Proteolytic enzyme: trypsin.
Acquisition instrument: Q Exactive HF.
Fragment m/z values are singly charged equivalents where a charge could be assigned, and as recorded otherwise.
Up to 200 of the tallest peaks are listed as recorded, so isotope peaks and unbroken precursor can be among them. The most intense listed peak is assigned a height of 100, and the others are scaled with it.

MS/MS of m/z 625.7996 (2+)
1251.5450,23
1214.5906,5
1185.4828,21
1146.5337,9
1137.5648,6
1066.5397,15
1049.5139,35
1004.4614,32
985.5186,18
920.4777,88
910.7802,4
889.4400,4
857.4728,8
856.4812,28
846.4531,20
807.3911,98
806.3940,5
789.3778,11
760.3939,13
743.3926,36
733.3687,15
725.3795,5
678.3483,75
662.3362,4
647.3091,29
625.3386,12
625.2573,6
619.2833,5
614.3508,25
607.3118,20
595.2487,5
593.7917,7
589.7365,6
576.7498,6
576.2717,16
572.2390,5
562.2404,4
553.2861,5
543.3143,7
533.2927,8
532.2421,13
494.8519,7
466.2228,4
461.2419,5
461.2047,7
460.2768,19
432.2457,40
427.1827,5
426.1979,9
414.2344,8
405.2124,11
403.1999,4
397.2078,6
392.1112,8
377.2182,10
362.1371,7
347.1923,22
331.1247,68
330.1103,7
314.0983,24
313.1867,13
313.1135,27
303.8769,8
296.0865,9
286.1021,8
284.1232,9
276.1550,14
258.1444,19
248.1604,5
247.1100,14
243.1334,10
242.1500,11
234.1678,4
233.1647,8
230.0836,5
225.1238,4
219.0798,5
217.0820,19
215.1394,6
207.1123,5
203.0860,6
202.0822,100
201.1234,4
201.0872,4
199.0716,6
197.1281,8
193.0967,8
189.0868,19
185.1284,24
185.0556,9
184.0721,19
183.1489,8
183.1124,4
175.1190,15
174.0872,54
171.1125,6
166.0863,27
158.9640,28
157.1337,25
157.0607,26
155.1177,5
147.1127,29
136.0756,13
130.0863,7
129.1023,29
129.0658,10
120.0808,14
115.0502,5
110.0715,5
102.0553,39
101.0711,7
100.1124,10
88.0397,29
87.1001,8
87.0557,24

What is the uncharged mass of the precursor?
1249.585 Da, i.e. (m/z − 1.00728) × 2.

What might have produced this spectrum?
NSELEAM(ox)LAEK
Reliability: 0.99
Other possibilities: -

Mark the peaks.
mz,ion
87.0557,a1
102.0553,imm. E
129.1023,y1-H2O
130.0863,y1-NH3
147.1127,y1
157.1337,int. LA-CO
174.0872,a2
184.0721,b2-H2O
185.0556,b2-NH3
185.1284,int. LA
189.0868,int. SE-CO
199.0716,int. SE-H2O
201.0872,int. EA
202.0822,b2
203.0860,b2 iso1
215.1394,int. EL-CO
217.0820,int. SE
219.0798,int. AM(ox)
225.1238,int. EL-H2O
243.1334,int. EL
258.1444,y2-H2O
276.1550,y2
313.1135,b3-H2O
314.0983,b3-NH3
331.1247,b3
347.1923,y3
403.1999,int. AM(ox)LA
426.1979,b4-H2O
427.1827,b4-NH3
460.2768,y4
461.2047,int. LEAM(ox)
543.3143,y5-CH4SO
607.3118,y5
614.3508,y6-CH4SO
678.3483,y6
743.3926,y7-CH4SO
789.3778,y7-H2O
807.3911,y7
856.4812,y8-CH4SO
920.4777,y8
985.5186,y9-CH4SO
1049.5139,y9

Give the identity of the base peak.
Assignment for m/z 202.0822: b2, i.e. the first 2 residues (NS), charge 1+.